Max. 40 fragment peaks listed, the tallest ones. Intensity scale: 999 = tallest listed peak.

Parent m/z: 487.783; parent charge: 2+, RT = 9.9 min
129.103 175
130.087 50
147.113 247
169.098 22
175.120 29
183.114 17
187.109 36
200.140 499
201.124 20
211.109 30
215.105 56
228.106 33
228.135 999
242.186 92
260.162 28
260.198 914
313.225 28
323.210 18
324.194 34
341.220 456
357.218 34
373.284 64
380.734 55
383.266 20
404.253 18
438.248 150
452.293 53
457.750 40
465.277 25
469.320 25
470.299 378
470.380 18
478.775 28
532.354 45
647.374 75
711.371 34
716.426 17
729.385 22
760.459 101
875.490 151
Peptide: VDLDKGTVK (0.99)
Monoisotopic mass: 973.5444 Da
Bond coverage: 7 of 8
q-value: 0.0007
Organism: Methanococcus maripaludis
Precursor neutral mass: 973.551 Da
Stretches of unproven order: G6-T7
Peaks accounted for:
  129.103 y1-H2O+
  130.087 y1-NH3+
  147.113 y1+
  187.109 a2+
  215.105 b2+
  324.194 y6++
  357.218 int LDK
  380.734 y7++
  404.253 y4+
  438.248 y8++
  478.775 parent-H2O++
  532.354 y5+
  647.374 y6+
  711.371 b7-H2O+
  729.385 b7+
  760.459 y7+
  875.490 y8+

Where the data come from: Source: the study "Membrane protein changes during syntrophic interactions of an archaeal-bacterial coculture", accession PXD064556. Organisms in this study: Nitratidesulfovibrio vulgaris str. Hildenborough and Methanococcus maripaludis S2. Peptides were generated by digestion with trypsin. Measured on Orbitrap Exploris 480 (HCD).